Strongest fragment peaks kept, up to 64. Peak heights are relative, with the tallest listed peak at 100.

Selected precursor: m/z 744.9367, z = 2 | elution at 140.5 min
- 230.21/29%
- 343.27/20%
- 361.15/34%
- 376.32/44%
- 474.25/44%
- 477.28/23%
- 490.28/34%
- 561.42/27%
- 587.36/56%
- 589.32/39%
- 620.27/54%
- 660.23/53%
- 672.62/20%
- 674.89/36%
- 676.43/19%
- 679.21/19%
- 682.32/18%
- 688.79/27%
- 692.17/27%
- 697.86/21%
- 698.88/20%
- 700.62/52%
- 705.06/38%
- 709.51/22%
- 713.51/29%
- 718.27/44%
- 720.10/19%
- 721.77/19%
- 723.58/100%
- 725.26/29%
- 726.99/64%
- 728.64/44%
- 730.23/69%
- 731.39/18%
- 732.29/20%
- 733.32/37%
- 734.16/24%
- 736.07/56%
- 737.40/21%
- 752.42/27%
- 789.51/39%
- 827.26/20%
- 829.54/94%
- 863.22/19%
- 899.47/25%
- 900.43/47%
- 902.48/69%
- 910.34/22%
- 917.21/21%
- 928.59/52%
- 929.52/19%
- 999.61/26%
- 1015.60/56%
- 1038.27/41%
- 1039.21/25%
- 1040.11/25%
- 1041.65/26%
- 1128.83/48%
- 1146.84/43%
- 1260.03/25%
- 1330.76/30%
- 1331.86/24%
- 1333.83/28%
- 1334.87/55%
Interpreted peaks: {"561.42": "y5", "660.23": "y6 +V", "789.51": "y7 +E", "902.48": "y8 +L", "1015.60": "y9 +L", "1128.83": "y10 +L", "474.25": "b2 +(tmt)-ML", "587.36": "b3 +L", "700.62": "b4 +L", "829.54": "b5 +E", "928.59": "b6 +V", "1041.65": "b7 +I", "343.27": "y3-H2O", "682.32": "b4-H2O", "672.62": "a4", "361.15": "y3 or b1", "736.07": "parent-H2O(2+)", "929.52": "b6 M+1"}
Proposed peptide: (tmt)-MLLLEVISGER, very strong, 99%
Modified residues: a TMT 6/10/11-plex tag on the N-terminus
Molecular formula: C63[13C]4H118N15[15N]O19S
Monoisotopic mass: 1487.8584 Da
Error: +0.3 ppm
Share of listed intensity explained: 34%
Cleavages seen: 7 of 10
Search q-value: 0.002
Cleavage: one end was not made by the enzyme

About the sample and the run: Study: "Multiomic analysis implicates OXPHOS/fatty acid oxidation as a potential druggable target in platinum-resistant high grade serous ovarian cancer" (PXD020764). Source species: Homo sapiens. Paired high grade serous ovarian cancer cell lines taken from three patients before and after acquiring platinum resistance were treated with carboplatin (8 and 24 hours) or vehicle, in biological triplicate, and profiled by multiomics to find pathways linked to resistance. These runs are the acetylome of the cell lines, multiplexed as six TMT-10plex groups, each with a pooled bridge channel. Experimental condition: material: cells; health: high grade serous ovarian cancer; extract: acetyl-lysine peptide enrichment (acetylome); multiplexed conditions: cell line pairs (platinum-sensitive and resistant), carboplatin 8 h, 24 h or vehicle, plus bridge channel. Digestion enzyme: trypsin. Peptides were fragmented with CID and the spectra were recorded on Orbitrap Fusion. Expect fragment mass errors of up to 0.5 m/z.